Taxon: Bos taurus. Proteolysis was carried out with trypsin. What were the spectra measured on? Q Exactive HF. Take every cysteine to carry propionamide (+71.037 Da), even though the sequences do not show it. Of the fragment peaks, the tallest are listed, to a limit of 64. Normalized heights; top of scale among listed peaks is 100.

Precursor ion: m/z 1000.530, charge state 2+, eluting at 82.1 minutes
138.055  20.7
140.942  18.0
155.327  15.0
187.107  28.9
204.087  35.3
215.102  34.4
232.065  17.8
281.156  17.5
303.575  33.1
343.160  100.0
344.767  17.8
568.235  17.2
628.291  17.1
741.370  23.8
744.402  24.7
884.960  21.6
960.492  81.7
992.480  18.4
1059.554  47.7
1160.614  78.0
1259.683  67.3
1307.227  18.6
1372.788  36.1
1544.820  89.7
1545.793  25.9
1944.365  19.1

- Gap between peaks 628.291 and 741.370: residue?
  The gap is 113.079, which matches leucine or isoleucine (L/I), residue mass 113.084.

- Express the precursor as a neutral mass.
  The m/z less the proton mass (1.00728), all multiplied by 2, is 1999.045 Da.

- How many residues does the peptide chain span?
  Number of residues: 18.

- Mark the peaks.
  y8 = 960.49, y9 +V = 1059.55, y10 +T = 1160.61, y11 +V = 1259.68, y12 +I = 1372.79, y13(2+) +D = 744.40, y14 +G = 1544.82, b2 +DV = 215.10, b3 +Q = 343.16, b6 +IGD = 628.29, b7 +I = 741.37, y16-NH3(2+) = 884.96, a2 = 187.11

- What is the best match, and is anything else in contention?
  DVQIGDIVTVGECRPLSK 99%

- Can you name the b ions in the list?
  b2, b3, b6 and b7.

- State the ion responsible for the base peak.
  That's b3 at m/z 343.160, in other words the first 3 residues (DVQ), charge 1+.